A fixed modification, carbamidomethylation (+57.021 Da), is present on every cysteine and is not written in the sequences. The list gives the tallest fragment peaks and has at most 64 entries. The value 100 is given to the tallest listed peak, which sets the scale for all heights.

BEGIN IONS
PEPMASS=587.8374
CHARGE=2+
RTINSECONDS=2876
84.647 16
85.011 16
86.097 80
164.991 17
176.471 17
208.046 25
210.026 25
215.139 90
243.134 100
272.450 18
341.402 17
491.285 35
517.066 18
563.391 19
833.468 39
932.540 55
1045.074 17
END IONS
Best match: LEVTQLASVSK
Certainty: 90%
Modified residues: none | Elemental formula: C51H91N13O18 | Calculated mass: 1173.6605 Da | Intensity explained: 66% | Bonds covered: 3 of 10 | Precursor neutral mass: 1173.660 Da | Order not shown by the fragments: L1-E2, T4-L6, A7-K11
Marked peaks: immonium L/I at 86.097, a2 at 215.139, b2 at 243.134, y5 at 491.285, y8 at 833.468, y9 at 932.540

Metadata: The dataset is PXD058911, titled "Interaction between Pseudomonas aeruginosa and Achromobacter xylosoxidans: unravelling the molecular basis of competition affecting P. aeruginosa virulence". The study's record names Pseudomonas aeruginosa and Achromobacter xylosoxidans. Protein cleavage by trypsin. Instrument of acquisition: Q Exactive HF.